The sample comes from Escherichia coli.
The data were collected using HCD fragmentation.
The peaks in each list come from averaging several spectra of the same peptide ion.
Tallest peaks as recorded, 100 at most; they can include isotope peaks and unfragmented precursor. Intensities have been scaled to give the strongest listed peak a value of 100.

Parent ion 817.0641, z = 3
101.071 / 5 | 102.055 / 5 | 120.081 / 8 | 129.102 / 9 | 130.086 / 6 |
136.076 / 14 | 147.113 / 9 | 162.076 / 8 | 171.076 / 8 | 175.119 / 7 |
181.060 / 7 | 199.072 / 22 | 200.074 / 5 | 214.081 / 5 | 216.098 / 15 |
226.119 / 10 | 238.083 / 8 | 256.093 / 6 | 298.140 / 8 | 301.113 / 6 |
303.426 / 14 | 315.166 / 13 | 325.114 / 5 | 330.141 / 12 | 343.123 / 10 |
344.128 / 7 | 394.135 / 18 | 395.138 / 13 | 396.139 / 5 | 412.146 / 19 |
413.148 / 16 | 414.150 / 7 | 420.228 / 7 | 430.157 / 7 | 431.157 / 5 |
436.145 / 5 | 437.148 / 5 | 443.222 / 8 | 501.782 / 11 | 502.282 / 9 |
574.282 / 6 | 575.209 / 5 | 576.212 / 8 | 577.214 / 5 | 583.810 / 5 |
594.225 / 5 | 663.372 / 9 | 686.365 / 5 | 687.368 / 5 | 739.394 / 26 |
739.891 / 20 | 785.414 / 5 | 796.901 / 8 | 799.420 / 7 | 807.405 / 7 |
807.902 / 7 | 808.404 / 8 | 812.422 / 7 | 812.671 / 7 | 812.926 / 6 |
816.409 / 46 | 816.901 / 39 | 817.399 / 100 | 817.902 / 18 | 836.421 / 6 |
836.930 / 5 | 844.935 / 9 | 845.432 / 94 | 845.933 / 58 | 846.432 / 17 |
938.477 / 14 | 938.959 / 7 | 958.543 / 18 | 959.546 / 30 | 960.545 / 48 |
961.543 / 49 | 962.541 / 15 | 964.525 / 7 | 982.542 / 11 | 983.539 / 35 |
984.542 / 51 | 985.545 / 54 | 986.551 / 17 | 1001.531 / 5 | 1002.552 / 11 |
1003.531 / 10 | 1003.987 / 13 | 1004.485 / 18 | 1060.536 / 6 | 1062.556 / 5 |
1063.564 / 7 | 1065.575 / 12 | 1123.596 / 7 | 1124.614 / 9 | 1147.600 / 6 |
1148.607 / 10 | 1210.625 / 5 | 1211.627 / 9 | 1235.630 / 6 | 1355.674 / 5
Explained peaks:
175.119 → y1
739.394 → y14^2
796.901 → y15^2
845.432 → y16^2
938.477 → y18^2
1003.987 → y19^2
1060.536 → y20^2
216.098 → b2
330.141 → b3
443.222 → b4
836.421 → y16-18^2
199.072 → b2-17
102.055 → immonium E
120.081 → immonium F
200.074 → b2-17 iso1
739.891 → y14^2 iso1
836.930 → y16-18^2 iso1
845.933 → y16^2 iso1
846.432 → y16^2 iso2
1004.485 → y19^2 iso1
Likeliest peptide: TNNLMADPN(deam)GSLFSVEGGEIRAR - probable, 90%
Calculated monoisotopic mass: 2448.1703 Da
Intensity explained: 26%
Bonds covered: 8 of 22
Residues whose order the peaks leave open: T1-N2, A6-D7, G10-A22